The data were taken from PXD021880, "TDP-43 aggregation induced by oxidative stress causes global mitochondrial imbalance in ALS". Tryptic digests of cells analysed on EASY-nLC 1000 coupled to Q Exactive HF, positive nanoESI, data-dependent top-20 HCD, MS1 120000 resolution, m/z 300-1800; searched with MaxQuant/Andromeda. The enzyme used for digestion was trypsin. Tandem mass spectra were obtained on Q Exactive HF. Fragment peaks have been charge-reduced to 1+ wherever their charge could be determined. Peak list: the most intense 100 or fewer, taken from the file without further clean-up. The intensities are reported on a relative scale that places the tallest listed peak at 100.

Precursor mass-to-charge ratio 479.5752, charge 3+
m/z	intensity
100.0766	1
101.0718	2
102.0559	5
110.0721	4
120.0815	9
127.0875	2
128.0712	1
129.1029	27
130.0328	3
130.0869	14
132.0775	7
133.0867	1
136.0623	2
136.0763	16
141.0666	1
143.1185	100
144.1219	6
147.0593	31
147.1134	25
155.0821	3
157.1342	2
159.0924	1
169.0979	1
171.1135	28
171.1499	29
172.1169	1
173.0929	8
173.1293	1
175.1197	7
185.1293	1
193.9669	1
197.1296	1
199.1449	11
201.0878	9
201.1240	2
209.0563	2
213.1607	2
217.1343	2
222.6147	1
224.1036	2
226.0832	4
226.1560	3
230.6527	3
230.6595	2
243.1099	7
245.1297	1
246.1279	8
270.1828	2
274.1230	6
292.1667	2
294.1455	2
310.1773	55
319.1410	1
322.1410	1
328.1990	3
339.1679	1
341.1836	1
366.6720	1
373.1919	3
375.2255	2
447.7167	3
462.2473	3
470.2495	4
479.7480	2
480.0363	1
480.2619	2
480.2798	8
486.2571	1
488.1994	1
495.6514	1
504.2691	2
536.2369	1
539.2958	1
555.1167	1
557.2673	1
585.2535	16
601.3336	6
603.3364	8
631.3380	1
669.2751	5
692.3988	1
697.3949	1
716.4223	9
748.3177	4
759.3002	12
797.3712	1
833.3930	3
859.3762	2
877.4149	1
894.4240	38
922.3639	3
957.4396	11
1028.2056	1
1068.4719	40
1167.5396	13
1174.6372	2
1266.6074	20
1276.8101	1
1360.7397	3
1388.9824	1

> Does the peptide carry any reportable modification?
Yes, the following: propionamide on C5.

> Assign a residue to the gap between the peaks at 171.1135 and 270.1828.
The difference is 99.0693, which corresponds to valine (V), residue mass 99.0684.

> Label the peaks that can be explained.
y(1) 147.1134, y(2) 310.1773, y(5) 669.2751, y(6) 797.3712, y(7) 894.4240, y(7)(2+) 447.7167, y(8) 1068.4719, y(9) 1167.5396, y(10) 1266.6074, b(2) 171.1135, b(3) 270.1828, y(1)-H2O 129.1029, y(1)-NH3 130.0869, y(2)-H2O 292.1667, y(4)-H2O 536.2369, a(2) 143.1185, internal-VV-CO 171.1499, internal-VV 199.1449, internal-PK 226.1560, internal-VC(+71.04)-CO 246.1279, internal-VC(+71.04) 274.1230, internal-PKD 341.1836, internal-VVC(+71.04) 373.1919, internal-KDED 488.1994, internal-PKDED 585.2535, internal-PKDEDY 748.3177, immonium E 102.0559, immonium Y 136.0763, a(2) isotope 144.1219, b(2) isotope 172.1169

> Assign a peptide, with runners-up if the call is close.
AVVVC(+71.04)PKDEDYK (0.90)

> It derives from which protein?
Heterogeneous nuclear ribonucleoprotein U (Hnrnpu, Q8VEK3), residues 579 to 590.